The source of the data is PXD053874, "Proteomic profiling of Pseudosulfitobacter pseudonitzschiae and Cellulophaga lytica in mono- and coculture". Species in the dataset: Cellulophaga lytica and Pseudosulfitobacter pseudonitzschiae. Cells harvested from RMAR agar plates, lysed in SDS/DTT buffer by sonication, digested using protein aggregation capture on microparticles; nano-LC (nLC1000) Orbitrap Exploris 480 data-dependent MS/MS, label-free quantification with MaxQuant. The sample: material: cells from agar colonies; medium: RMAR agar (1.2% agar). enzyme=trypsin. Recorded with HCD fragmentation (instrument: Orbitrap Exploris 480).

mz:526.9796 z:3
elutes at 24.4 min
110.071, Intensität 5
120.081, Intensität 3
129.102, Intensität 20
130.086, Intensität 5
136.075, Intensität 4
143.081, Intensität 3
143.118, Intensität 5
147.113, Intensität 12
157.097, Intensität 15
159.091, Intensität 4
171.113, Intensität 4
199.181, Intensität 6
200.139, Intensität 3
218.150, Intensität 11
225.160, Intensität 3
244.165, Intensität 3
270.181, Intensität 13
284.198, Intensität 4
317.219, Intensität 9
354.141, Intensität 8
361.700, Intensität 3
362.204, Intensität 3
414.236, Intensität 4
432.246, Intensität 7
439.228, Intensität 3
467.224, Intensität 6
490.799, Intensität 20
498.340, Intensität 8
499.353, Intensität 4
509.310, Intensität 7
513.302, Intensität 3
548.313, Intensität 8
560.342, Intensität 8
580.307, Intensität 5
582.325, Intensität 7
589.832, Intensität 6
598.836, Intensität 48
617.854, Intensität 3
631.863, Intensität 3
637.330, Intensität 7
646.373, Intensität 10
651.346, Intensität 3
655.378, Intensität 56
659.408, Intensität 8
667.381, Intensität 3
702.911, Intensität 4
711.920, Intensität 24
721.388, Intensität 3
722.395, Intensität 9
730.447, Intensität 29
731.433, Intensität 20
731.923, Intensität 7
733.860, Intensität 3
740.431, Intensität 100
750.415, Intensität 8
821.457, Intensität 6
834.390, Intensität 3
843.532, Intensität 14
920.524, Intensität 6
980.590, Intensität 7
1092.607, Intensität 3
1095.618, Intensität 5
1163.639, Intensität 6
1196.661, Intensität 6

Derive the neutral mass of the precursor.
The calculation (m/z − 1.00728) × 3 returns 1577.917 Da.

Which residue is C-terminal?
The residue is lysine (K).

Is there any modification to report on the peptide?
No.

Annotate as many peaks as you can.
110.071  immonium H
129.102  a2
130.086  y1-17
143.118  internal-GL-28
147.113  y1
157.097  b2
171.113  internal-GL
200.139  y2-18
218.150  y2
270.181  b3
284.198  internal-GLL
317.219  y3
354.141  internal-TDH
414.236  y4-18
432.246  y4
467.224  internal-LTDH
490.799  y9^2
548.313  y10^2
560.342  y5
589.832  y11-18^2
598.836  y11^2
631.863  b12^2
646.373  y12-18^2
655.378  y12^2
659.408  y6
702.911  y13-18^2
711.920  y13^2
730.447  y7
731.433  y14-18^2
731.923  y14-17^2
740.431  y14^2
843.532  y8
920.524  b9
980.590  y9
1095.618  y10
1196.661  y11

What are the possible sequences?
VGLLTDHIAVKDVAK (99%)

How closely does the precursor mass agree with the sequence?
+1.8 ppm, based on a calculated m/z of 526.9786.

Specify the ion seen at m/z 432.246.
m/z 432.246 represents y4, namely the last 4 residues (DVAK), charge 1+.